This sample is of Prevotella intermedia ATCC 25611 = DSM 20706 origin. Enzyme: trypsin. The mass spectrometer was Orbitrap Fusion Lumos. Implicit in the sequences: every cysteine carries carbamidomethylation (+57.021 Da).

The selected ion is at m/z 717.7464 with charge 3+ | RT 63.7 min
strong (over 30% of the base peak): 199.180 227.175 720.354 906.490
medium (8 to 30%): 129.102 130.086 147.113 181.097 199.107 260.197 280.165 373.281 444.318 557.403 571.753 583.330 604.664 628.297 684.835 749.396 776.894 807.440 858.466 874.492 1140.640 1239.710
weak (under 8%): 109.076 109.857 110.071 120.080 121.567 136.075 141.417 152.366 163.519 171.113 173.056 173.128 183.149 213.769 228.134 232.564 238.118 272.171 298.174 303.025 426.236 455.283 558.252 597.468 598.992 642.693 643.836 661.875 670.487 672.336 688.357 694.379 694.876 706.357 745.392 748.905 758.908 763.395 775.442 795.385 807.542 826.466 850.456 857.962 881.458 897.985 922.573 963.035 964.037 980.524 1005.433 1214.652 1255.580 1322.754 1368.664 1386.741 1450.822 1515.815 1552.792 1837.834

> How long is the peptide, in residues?
18 residues.

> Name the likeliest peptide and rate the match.
LLIPTVQM[Oxidation]VW[Dioxidation]DHLLAILK - fairly confident, 90%

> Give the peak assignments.
H immonium (110.071); y(1)-H2O (129.102); y(1)-NH3 (130.086); y(1) (147.113); internal PT-CO (171.113); internal PT-H2O (181.097); internal PT (199.107); a(2) (199.180); b(2) (227.175); internal VQ (228.134); y(2) (260.197); internal PTV-H2O (280.165); internal PTV (298.174); y(3) (373.281); internal PTVQ (426.236); y(4) (444.318); y(5) (557.403); y(15)(3+) (604.664); y(6) (670.487); internal PTVQM[Oxidation]V (672.336); y(12)-H2O(2+) (748.905); y(12)-NH3(2+) (749.396); y(13)-CH4SO(2+) (775.442); y(13)(2+) (807.440); y(7) (807.542); y(14)(2+) (857.962); y(14)(2+) isotope (858.466); y(15)-CH4SO(2+) (874.492); b(15)-NH3(2+) (881.458); y(15)-NH3(2+) (897.985); y(15)(2+) (906.490); y(8) (922.573); y(16)(2+) (963.035); y(9) (1140.640); y(10) (1239.710); y(11)-CH4SO (1322.754); y(11) (1386.741)